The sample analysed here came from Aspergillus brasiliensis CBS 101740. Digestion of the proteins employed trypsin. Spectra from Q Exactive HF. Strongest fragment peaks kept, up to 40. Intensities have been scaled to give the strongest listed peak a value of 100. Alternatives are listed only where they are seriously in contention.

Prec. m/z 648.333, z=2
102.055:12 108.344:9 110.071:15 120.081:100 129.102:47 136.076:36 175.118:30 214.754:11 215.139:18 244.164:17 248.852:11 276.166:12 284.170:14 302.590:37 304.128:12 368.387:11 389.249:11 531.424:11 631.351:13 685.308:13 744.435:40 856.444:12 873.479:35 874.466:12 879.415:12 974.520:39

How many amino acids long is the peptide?
Residue count: 11.

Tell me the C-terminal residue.
The residue is arginine (R).

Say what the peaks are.
y1: 175.118
y2: 276.166
y3: 389.249
y5: 631.351
y6: 744.435
y7: 873.479
y8: 974.520
y7-NH3: 856.444
b3-H2O: 304.128
internal IT: 215.139
imm E: 102.055
imm F: 120.081

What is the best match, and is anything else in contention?
SSFTELQNITR
Chance of being right: 0.99

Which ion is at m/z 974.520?
m/z 974.520 corresponds to y8, i.e. the last 8 residues (TELQNITR), charge 1+.